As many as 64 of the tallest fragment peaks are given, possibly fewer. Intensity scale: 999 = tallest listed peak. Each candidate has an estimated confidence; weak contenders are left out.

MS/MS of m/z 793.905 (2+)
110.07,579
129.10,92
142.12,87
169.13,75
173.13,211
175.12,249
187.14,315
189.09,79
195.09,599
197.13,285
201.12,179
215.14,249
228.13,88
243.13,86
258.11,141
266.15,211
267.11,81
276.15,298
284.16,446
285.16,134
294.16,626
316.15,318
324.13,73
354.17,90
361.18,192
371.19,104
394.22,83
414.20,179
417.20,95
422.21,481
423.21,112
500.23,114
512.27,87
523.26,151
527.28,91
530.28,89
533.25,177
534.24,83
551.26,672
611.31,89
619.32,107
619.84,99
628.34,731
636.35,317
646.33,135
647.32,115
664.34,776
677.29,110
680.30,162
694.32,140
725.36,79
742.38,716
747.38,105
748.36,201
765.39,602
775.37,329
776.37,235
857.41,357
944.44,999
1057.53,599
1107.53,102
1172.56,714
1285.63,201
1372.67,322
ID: LTSLDLSDNPGLGER, very strong, 99%
Chemical formula: C66H111N19O26; Calculated mass: 1585.7948 Da; Cleavages seen: 10 of 14; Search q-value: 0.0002; Protein match: Monocyte differentiation antigen CD14 (CD14, P08571); Observed mass: 1585.795 Da; Cleavage: one end was not made by the enzyme; Order not shown by the fragments: L1-T2, P10-L12, G13-E14
Peak identities:
110.07,579 ?
129.10,92 ?
142.12,87 ?
169.13,75 ?
173.13,211 internal-SL-28
175.12,249 y1
187.14,315 a2
189.09,79 internal-TS
195.09,599 ?
197.13,285 b2-18
201.12,179 internal-SL
215.14,249 b2
228.13,88 internal-GLG
243.13,86 ?
258.11,141 ?
266.15,211 ?
267.11,81 ?
276.15,298 ?
284.16,446 b3-18
285.16,134 ?
294.16,626 ?
316.15,318 internal-SLD
324.13,73 ?
354.17,90 ?
361.18,192 y3
371.19,104 ?
394.22,83 ?
414.20,179 ?
417.20,95 internal-TSLD
422.21,481 ?
423.21,112 ?
500.23,114 ?
512.27,87 b5-18
523.26,151 ?
527.28,91 ?
530.28,89 b5
533.25,177 ?
534.24,83 ?
551.26,672 ?
611.31,89 y6-17
619.32,107 ?
619.84,99 ?
628.34,731 y6
636.35,317 ?
646.33,135 ?
647.32,115 ?
664.34,776 ?
677.29,110 ?
680.30,162 ?
694.32,140 ?
725.36,79 y7-17
742.38,716 y7
747.38,105 ?
748.36,201 ?
765.39,602 ?
775.37,329 ?
776.37,235 ?
857.41,357 y8
944.44,999 y9
1057.53,599 y10
1107.53,102 ?
1172.56,714 y11
1285.63,201 y12
1372.67,322 y13

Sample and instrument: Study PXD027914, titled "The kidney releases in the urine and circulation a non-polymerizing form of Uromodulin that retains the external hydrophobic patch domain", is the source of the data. This sample is of Homo sapiens origin. Conditions of this sample: material: urine; method: Orbitrap Exploris 480, FAIMS 3 compensation voltages, 180 min gradient. Protein digestion was performed with trypsin. The experiment used HCD for fragmentation.